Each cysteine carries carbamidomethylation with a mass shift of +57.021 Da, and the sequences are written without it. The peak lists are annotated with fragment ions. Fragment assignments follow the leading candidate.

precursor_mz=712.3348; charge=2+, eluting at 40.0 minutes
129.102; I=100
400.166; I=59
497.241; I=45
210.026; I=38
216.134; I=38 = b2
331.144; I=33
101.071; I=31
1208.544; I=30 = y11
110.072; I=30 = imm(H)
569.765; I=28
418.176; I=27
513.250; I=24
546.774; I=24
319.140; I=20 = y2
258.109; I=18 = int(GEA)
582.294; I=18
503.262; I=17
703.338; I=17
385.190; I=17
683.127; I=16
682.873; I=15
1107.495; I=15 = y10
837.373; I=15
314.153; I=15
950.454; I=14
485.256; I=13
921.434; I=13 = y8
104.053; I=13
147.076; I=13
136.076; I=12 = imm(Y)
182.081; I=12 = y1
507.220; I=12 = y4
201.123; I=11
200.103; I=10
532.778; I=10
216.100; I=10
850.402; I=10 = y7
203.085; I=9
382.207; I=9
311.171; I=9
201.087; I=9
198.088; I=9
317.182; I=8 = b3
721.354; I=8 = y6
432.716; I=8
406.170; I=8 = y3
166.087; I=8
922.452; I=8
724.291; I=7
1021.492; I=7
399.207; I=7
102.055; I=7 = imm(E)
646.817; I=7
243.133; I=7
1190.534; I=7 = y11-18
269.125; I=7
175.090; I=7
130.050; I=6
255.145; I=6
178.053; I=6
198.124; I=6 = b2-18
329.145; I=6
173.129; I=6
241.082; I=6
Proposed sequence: SKTGEAETITSHY (0.99)
PTMs: none
Formula: C60H94N16O24
Monoisotopic mass: 1422.6627 Da
Share of listed intensity explained: 25%
Backbone bonds with an ion: 9 of 12
Organism: Homo sapiens
Order taken from the database: S1-K2, G4-E5, T8-I9

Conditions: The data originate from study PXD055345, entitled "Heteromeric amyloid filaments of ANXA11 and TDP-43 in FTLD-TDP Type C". Sample: Homo sapiens. Recorded for this sample: material: prefrontal cortex, sarkosyl-insoluble filament extract; clinical group: FTLD-TDP type C; extract: sarkosyl-insoluble, chymotrypsin digest; fraction: 1. The digesting enzyme was chymotrypsin. Instrument = Q Exactive Plus; fragmentation = HCD.